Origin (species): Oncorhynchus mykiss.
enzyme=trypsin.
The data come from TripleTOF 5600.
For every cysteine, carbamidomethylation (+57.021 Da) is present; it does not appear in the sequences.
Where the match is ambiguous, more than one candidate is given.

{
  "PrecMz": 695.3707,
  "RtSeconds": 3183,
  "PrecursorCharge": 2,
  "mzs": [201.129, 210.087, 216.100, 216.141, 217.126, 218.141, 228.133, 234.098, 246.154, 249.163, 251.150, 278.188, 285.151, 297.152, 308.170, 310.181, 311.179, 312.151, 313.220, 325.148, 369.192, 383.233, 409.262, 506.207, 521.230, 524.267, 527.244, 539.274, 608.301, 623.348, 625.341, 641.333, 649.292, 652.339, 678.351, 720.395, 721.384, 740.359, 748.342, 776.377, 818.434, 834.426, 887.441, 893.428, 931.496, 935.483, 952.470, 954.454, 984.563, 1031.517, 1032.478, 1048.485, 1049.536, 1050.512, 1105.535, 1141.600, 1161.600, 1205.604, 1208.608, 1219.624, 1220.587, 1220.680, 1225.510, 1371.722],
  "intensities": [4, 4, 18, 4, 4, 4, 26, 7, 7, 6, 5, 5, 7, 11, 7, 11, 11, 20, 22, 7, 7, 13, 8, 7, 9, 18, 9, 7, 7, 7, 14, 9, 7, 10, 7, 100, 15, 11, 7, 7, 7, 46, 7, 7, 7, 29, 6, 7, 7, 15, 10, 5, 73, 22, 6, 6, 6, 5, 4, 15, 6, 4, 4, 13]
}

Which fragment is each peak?
* 310.18 = y2
* 524.27 = y4
* 623.35 = y5
* 720.40 = y6
* 834.43 = y7
* 935.48 = y8
* 1049.54 = y9
* 1219.62 = y11
* 228.13 = b3
* 1031.52 = y9-18
* 539.27 = b6-17
* 652.34 = b7-18
* 216.10 = internal-NT

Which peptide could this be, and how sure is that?
GLGINTNPVDVYK (99%)

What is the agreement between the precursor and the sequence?
The error is -2.3 ppm, given a calculated m/z of 695.3723.

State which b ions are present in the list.
b3.

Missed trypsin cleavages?
It has none.